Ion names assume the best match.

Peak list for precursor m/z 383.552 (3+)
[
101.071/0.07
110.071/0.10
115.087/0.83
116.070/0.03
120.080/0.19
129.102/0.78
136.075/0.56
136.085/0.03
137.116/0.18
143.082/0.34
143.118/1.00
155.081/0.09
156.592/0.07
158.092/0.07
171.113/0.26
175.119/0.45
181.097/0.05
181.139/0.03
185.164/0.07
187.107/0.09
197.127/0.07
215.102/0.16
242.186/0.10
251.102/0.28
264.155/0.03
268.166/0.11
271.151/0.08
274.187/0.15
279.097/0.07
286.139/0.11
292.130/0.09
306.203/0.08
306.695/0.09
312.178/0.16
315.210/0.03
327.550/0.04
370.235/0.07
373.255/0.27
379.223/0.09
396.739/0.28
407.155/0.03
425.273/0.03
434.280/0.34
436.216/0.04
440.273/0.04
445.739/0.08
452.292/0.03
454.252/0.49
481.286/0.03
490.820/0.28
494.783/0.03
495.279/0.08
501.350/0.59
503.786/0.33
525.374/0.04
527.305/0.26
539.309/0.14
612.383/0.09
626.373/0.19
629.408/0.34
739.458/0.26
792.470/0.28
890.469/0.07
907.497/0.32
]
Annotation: 175.119 [y1]; 274.187 [y2]; 373.255 [y3]; 501.350 [y4]; 629.408 [y5]; 315.210 [y5^2+]; 792.470 [y6]; 396.739 [y6^2+]; 907.497 [y7]; 454.252 [y7^2+]; 503.786 [y8^2+]; 539.309 [y9^2+]; 143.082 [b2]; 158.092 [y1-NH3]; 612.383 [y5-NH3]; 306.695 [y5-NH3^2+]; 890.469 [y7-NH3]; 445.739 [y7-NH3^2+]; 494.783 [y8-H2O^2+]; 495.279 [y8-NH3^2+]; 115.087 [a2]; 187.107 [int VD-CO]; 215.102 [int VD]; 251.102 [int DY-CO]; 279.097 [int DY]; 286.139 [int AVD]; 292.130 [int YQ]; 407.155 [int DYQ]; 101.071 [immonium Q]; 136.075 [immonium Y]
Shortlist:
* AAVDYQKVVR, near certain
Mods: none; Formula: C51H85N15O15; Calculated mass: 1147.6350 Da; Explained intensity: 57%; Organism: Homo sapiens
Likely co-fragmented peptide: GLIKLVSKHR/3 at m/z 384.25, with 171.113 [b2]; 312.178 [y2]; 440.273 [y3]; 525.374 [b5]; 527.305 [y4]; 626.373 [y5]; 739.458 [y6]

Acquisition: The sample originates from Homo sapiens. The sample: material: cell lysate; method: SILAC, Q Exactive; silac pair: MCF-10A vs MCF-7. The protease here was trypsin. Fragmented using HCD.